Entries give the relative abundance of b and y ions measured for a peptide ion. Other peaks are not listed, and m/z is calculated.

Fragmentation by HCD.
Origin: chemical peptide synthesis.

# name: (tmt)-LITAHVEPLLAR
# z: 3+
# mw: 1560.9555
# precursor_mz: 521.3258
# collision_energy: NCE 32
Peak: 175.119, Intensity: 8 <y1>
Peak: 246.156, Intensity: 2 <y2>
Peak: 285.192, Intensity: 8 <y5(2+)>
Peak: 343.254, Intensity: 3 <b1>
Peak: 359.240, Intensity: 3 <y3>
Peak: 383.245, Intensity: 100 <b5(2+)>
Peak: 432.779, Intensity: 23 <b6(2+)>
Peak: 456.338, Intensity: 4 <b2>
Peak: 467.777, Intensity: 12 <y8(2+)>
Peak: 472.324, Intensity: 3 <y4>
Peak: 497.300, Intensity: 41 <b7(2+)>
Peak: 503.296, Intensity: 1 <y9(2+)>
Peak: 545.827, Intensity: 4 <b8(2+)>
Peak: 557.386, Intensity: 13 <b3>
Peak: 569.377, Intensity: 87 <y5>
Peak: 602.369, Intensity: 5 <b9(2+)>
Peak: 628.423, Intensity: 83 <b4>
Peak: 658.911, Intensity: 2 <b10(2+)>
Peak: 694.429, Intensity: 1 <b11(2+)>
Peak: 698.420, Intensity: 55 <y6>
Peak: 765.482, Intensity: 12 <b5>
Peak: 797.488, Intensity: 42 <y7>
Peak: 864.550, Intensity: 1 <b6>
Peak: 934.547, Intensity: 3 <y8>
Peak: 993.593, Intensity: 2 <b7>
//

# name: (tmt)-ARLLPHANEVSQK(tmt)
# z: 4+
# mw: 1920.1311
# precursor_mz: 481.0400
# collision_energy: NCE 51
Peak: 229.158, Intensity: 34 <b2(2+)>
Peak: 285.700, Intensity: 16 <b3(2+)>
Peak: 301.207, Intensity: 6 <b1>
Peak: 306.534, Intensity: 24 <b6(3+)>
Peak: 342.242, Intensity: 51 <b4(2+)>
Peak: 368.228, Intensity: 7 <b8(3+)>
Peak: 376.276, Intensity: 75 <y1>
Peak: 390.768, Intensity: 100 <b5(2+)>
Peak: 457.308, Intensity: 10 <b2>
Peak: 459.298, Intensity: 95 <b6(2+)>
Peak: 494.816, Intensity: 20 <b7(2+)>
Peak: 504.334, Intensity: 17 <y2>
Peak: 551.838, Intensity: 25 <b8(2+)>
Peak: 570.393, Intensity: 5 <b3>
Peak: 591.366, Intensity: 33 <y3>
Peak: 616.359, Intensity: 3 <b9(2+)>
Peak: 683.477, Intensity: 11 <b4>
Peak: 690.435, Intensity: 1 <y4>
Peak: 780.529, Intensity: 5 <b5>
Peak: 917.588, Intensity: 1 <b6>
//

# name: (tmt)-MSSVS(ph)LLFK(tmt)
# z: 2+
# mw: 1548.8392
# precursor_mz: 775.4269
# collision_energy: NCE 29
Peak: 361.211, Intensity: 53 <b1>
Peak: 376.276, Intensity: 100 <y1>
Peak: 448.243, Intensity: 28 <b2>
Peak: 523.344, Intensity: 89 <y2>
Peak: 535.275, Intensity: 18 <b3>
Peak: 634.343, Intensity: 43 <b4>
Peak: 636.428, Intensity: 40 <y3>
Peak: 749.512, Intensity: 61 <y4>
Peak: 916.511, Intensity: 15 <y5>
Peak: 1027.510, Intensity: 20 <b7>
Peak: 1174.578, Intensity: 17 <b8>
//

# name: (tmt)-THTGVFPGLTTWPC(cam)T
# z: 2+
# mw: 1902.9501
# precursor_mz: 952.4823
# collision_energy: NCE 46
Peak: 120.066, Intensity: 2 <y1>
Peak: 280.096, Intensity: 68 <y2>
Peak: 331.218, Intensity: 38 <b1>
Peak: 377.149, Intensity: 31 <y3>
Peak: 468.277, Intensity: 45 <b2>
Peak: 485.271, Intensity: 2 <b7(2+)>
Peak: 513.782, Intensity: 6 <b8(2+)>
Peak: 569.324, Intensity: 27 <b3>
Peak: 570.324, Intensity: 5 <b9(2+)>
Peak: 626.346, Intensity: 100 <b4>
Peak: 725.414, Intensity: 82 <b5>
Peak: 872.483, Intensity: 34 <b6>
Peak: 1026.557, Intensity: 5 <b8>
//

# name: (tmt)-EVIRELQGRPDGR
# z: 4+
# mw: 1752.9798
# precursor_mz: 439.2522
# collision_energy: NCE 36
Peak: 175.119, Intensity: 20 <y1>
Peak: 222.614, Intensity: 12 <y4(2+)>
Peak: 232.140, Intensity: 100 <y2>
Peak: 300.664, Intensity: 1 <y5(2+)>
Peak: 329.175, Intensity: 8 <y6(2+)>
Peak: 347.167, Intensity: 12 <y3>
Peak: 359.213, Intensity: 36 <b1>
Peak: 364.237, Intensity: 11 <b4(2+)>
Peak: 393.204, Intensity: 9 <y7(2+)>
Peak: 395.215, Intensity: 2 <y10(3+)>
Peak: 428.758, Intensity: 19 <b5(2+)>
Peak: 432.909, Intensity: 2 <y11(3+)>
Peak: 437.596, Intensity: 17 <b9(3+)>
Peak: 444.220, Intensity: 44 <y4>
Peak: 449.746, Intensity: 22 <y8(2+)>
Peak: 458.281, Intensity: 51 <b2>
Peak: 465.932, Intensity: 17 <y12(3+)>
Peak: 485.300, Intensity: 17 <b6(2+)>
Peak: 508.289, Intensity: 41 <b11(3+)>
Peak: 514.268, Intensity: 25 <y9(2+)>
Peak: 527.297, Intensity: 11 <b12(3+)>
Peak: 549.329, Intensity: 14 <b7(2+)>
Peak: 571.365, Intensity: 13 <b3>
Peak: 577.840, Intensity: 21 <b8(2+)>
Peak: 698.394, Intensity: 2 <y12(2+)>
Peak: 856.509, Intensity: 1 <b5>
//

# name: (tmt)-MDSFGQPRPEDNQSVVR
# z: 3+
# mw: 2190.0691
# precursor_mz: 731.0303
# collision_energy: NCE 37
Peak: 175.119, Intensity: 100 <y1>
Peak: 274.187, Intensity: 8 <y2>
Peak: 361.211, Intensity: 15 <b1>
Peak: 373.256, Intensity: 6 <y3>
Peak: 460.288, Intensity: 8 <y4>
Peak: 476.238, Intensity: 45 <b2>
Peak: 522.259, Intensity: 7 <y9(2+)>
Peak: 563.270, Intensity: 29 <b3>
Peak: 574.790, Intensity: 21 <b8(2+)>
Peak: 588.346, Intensity: 5 <y5>
Peak: 648.836, Intensity: 11 <y11(2+)>
Peak: 687.837, Intensity: 11 <b10(2+)>
Peak: 702.389, Intensity: 66 <y6>
Peak: 710.338, Intensity: 40 <b4>
Peak: 712.866, Intensity: 2 <y12(2+)>
Peak: 741.376, Intensity: 3 <y13(2+)>
Peak: 745.351, Intensity: 63 <b11(2+)>
Peak: 767.360, Intensity: 35 <b5>
Peak: 802.372, Intensity: 20 <b12(2+)>
Peak: 814.911, Intensity: 5 <y14(2+)>
Peak: 817.416, Intensity: 17 <y7>
Peak: 858.427, Intensity: 55 <y15(2+)>
Peak: 866.402, Intensity: 18 <b13(2+)>
Peak: 895.418, Intensity: 42 <b6>
Peak: 909.918, Intensity: 36 <b14(2+)>
Peak: 915.940, Intensity: 15 <y16(2+)>
Peak: 946.459, Intensity: 10 <y8>
Peak: 959.452, Intensity: 20 <b15(2+)>
Peak: 1008.986, Intensity: 19 <b16(2+)>
Peak: 1043.512, Intensity: 71 <y9>
//

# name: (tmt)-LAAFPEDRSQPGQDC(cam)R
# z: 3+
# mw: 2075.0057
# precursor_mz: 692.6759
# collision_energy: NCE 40
Peak: 175.119, Intensity: 23 <y1>
Peak: 335.150, Intensity: 100 <y2>
Peak: 343.254, Intensity: 25 <b1>
Peak: 366.658, Intensity: 1 <y6(2+)>
Peak: 414.291, Intensity: 25 <b2>
Peak: 450.177, Intensity: 3 <y3>
Peak: 485.328, Intensity: 50 <b3>
Peak: 552.254, Intensity: 16 <y9(2+)>
Peak: 565.314, Intensity: 5 <b8(2+)>
Peak: 578.235, Intensity: 2 <y4>
Peak: 608.830, Intensity: 2 <b9(2+)>
Peak: 609.768, Intensity: 11 <y10(2+)>
Peak: 632.397, Intensity: 38 <b4>
Peak: 635.257, Intensity: 7 <y5>
Peak: 672.859, Intensity: 9 <b10(2+)>
Peak: 722.815, Intensity: 5 <y12(2+)>
Peak: 732.309, Intensity: 32 <y6>
Peak: 749.896, Intensity: 2 <b12(2+)>
Peak: 813.925, Intensity: 2 <b13(2+)>
Peak: 831.868, Intensity: 2 <y14(2+)>
Peak: 858.492, Intensity: 7 <b6>
Peak: 860.368, Intensity: 4 <y7>
Peak: 867.387, Intensity: 8 <y15(2+)>
Peak: 871.439, Intensity: 10 <b14(2+)>
Peak: 947.400, Intensity: 13 <y8>
Peak: 951.454, Intensity: 2 <b15(2+)>
Peak: 973.519, Intensity: 8 <b7>
Peak: 1103.501, Intensity: 2 <y9>
//

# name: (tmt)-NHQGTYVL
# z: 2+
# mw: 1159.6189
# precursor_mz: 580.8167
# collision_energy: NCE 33
Peak: 132.102, Intensity: 3 <y1>
Peak: 231.170, Intensity: 12 <y2>
Peak: 333.680, Intensity: 27 <b4(2+)>
Peak: 344.213, Intensity: 4 <b1>
Peak: 384.204, Intensity: 100 <b5(2+)>
Peak: 465.735, Intensity: 85 <b6(2+)>
Peak: 481.272, Intensity: 21 <b2>
Peak: 515.269, Intensity: 21 <b7(2+)>
Peak: 609.331, Intensity: 8 <b3>
Peak: 666.352, Intensity: 4 <b4>
Peak: 767.400, Intensity: 9 <b5>
Peak: 930.463, Intensity: 6 <b6>
//

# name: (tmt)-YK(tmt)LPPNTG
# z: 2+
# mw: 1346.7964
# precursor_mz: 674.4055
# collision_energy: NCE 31
Peak: 177.087, Intensity: 5 <y2>
Peak: 291.130, Intensity: 1 <y3>
Peak: 388.183, Intensity: 18 <y4>
Peak: 393.234, Intensity: 11 <b1>
Peak: 480.818, Intensity: 27 <b4(2+)>
Peak: 485.235, Intensity: 100 <y5>
Peak: 586.366, Intensity: 56 <b6(2+)>
Peak: 598.320, Intensity: 3 <y6>
Peak: 636.889, Intensity: 11 <b7(2+)>
//